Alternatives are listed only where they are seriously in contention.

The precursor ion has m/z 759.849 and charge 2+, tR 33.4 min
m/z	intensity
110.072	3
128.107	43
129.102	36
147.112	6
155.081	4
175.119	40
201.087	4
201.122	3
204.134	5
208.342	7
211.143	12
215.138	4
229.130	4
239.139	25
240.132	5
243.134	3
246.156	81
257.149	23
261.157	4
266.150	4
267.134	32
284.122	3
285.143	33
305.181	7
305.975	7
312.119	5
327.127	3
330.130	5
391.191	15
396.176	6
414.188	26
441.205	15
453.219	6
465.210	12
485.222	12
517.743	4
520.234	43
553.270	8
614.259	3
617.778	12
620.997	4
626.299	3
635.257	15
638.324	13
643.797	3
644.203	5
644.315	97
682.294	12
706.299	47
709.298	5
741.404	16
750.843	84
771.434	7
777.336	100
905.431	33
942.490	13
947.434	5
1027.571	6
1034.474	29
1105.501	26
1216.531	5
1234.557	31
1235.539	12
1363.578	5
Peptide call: [+42.0106]-LEEAEKAADESER - 0.80; alternatively another sequence or form - 0.20
Precursor neutral mass: 1517.683 Da
Interpreted peaks: y7 = 777.34, precursor-H2O(2+) = 750.84, y6 = 706.30, a1 = 128.11, y4 = 520.23, y1 = 175.12, b2 = 285.14, y8 = 905.43, b2-H2O = 267.13, y11 = 1234.56, y9 = 1034.47, b3 = 414.19, y10 = 1105.50, a2 = 257.15, y5 = 635.26, y3 = 391.19, y12(2+) = 682.29, b4 = 485.22, y11(2+) = 617.78, y10(2+) = 553.27, y8(2+) = 453.22, b3-H2O = 396.18, int. EEA = 330.13, y12 = 1363.58, int. EEA-H2O = 312.12, y11-H2O = 1216.53, y9(2+) = 517.74, int. EA = 201.09, b5 = 614.26

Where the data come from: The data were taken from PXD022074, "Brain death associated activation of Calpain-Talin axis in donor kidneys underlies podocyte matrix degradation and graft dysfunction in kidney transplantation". Species of origin: Homo sapiens. Experimental condition: run type: fraction series; material: kidney cortex biopsy, pooled; fraction: gel slice 16. Protein cleavage by trypsin. The mass spectrometer used for acquisition was Q Exactive HF.